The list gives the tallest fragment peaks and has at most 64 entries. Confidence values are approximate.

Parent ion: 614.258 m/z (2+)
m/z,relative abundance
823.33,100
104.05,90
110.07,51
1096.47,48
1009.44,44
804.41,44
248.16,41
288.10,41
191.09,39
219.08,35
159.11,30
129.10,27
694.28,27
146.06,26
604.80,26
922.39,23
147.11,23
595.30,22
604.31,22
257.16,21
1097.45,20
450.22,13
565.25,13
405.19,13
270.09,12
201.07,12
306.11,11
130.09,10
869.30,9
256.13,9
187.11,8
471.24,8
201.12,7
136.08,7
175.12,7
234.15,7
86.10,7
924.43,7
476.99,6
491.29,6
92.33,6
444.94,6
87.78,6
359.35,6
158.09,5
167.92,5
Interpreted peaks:
y1 +K	147.11
y2 +T	248.16
y4 +SD	450.22
y5 +D	565.25
y6 +E	694.28
y7 +E	823.33
y8 +V	922.39
y9 +S	1009.44
y10 +S	1096.47
b2 +MS	219.08
b3 +S	306.11
y1-H2O	129.10
y1-NH3	130.09
b2-H2O	201.07
b3-H2O	288.10
a2	191.09
int(SV-CO)	159.11
int(SV)	187.11
Imm-M	104.05
Hits:
1) MSSVEEDSDTK | 99%
Modified residues: none | Theoretical neutral mass: 1226.4973 Da | Bonds covered: 9 of 10 | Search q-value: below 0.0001 | Protein's organism: Mus musculus | Precursor neutral mass: 1226.501 Da

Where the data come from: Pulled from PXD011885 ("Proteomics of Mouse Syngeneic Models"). Sample species: Mus musculus. Conditions of this sample: strain: A20; tumor type: B cell lymphoma; extract: membrane-enriched fraction. Digestion enzyme: trypsin. Note that the data were acquired on Q Exactive with HCD fragmentation.